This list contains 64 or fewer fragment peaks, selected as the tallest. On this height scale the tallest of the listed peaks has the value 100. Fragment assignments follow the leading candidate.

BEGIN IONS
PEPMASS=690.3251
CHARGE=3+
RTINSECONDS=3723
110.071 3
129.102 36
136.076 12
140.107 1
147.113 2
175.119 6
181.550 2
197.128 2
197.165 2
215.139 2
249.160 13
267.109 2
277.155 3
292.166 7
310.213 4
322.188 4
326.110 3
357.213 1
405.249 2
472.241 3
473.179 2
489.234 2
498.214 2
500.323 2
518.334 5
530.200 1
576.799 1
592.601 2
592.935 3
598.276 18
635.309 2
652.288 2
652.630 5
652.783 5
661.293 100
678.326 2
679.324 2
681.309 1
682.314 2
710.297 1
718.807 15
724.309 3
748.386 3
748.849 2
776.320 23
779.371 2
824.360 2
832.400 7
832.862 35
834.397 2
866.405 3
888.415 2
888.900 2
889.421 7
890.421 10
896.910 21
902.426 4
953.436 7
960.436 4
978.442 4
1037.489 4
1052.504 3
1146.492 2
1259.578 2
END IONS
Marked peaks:
ion	m/z
y1	175.119
y3	498.214
y5	724.309
y7^2	489.234
y10^2	661.293
y11^2	718.807
y12^2	776.320
y13^2	832.862
y14^2	896.910
y14^3	598.276
y15^2	978.442
y15^3	652.630
b2	277.155
b3	405.249
b4	518.334
b6	748.386
y7-NH3	960.436
y10-H2O^2	652.288
y10-NH3^2	652.783
y11-NH3^2	710.297
b4-H2O	500.323
a2	249.160
int(YK)	292.166
int(KLD)	357.213
int(KLDD)	472.241
imm Y	136.076
Candidate peptides:
1. IYKLDDPSC[Carbamidomethyl]PRPEC[Carbamidomethyl]YR: confident
Mods: carbamidomethylation on C9 and carbamidomethylation on C14
Chemical formula: C89H137N25O28S2
Precursor error: +1.4 ppm
Bonds covered: 10 of 15
Source protein: Eukaryotic translation initiation factor 2 subunit 3 (EIF2S3, P41091)
Protein positions: 88-103
Taxon: Homo sapiens
Residues whose order the peaks leave open: P7-C9, P10-R11, P12-E13, C14-Y15

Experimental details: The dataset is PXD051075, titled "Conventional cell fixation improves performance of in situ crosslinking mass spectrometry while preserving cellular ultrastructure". Species listed for the study: Escherichia coli and Homo sapiens. Sample details: strain: A549; material: cells; treatment: no fixation; dose: 1 mM labeling reagent; time: 30 min labeling; medium: Ham's F-12K with 10% FBS. Enzymatic digestion was performed using trypsin. Spectra from Orbitrap Eclipse, fragmentation method HCD.